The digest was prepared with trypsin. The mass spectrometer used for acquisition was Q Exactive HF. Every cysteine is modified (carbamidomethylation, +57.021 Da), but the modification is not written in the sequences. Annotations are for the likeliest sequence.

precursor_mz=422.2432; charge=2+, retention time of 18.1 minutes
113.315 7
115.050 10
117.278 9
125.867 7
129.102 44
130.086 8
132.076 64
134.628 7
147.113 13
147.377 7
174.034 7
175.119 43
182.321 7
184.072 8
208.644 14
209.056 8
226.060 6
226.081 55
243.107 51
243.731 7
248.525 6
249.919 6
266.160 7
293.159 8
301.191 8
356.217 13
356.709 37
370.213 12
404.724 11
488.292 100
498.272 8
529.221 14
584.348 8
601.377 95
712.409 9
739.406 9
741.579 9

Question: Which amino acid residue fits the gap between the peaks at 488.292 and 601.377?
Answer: Peak-to-peak difference 113.085; matches leucine or isoleucine (L/I), residue mass 113.084.

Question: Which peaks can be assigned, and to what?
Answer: y1 (175.119), y4 (488.292), y5 (601.377), y5++ (301.191), b2 (243.107), y5-NH3 (584.348), y6-NH3 (712.409), y6-NH3++ (356.709), b2-NH3 (226.081)

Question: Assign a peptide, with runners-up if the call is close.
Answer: NQLGQKR
Probability correct: 85%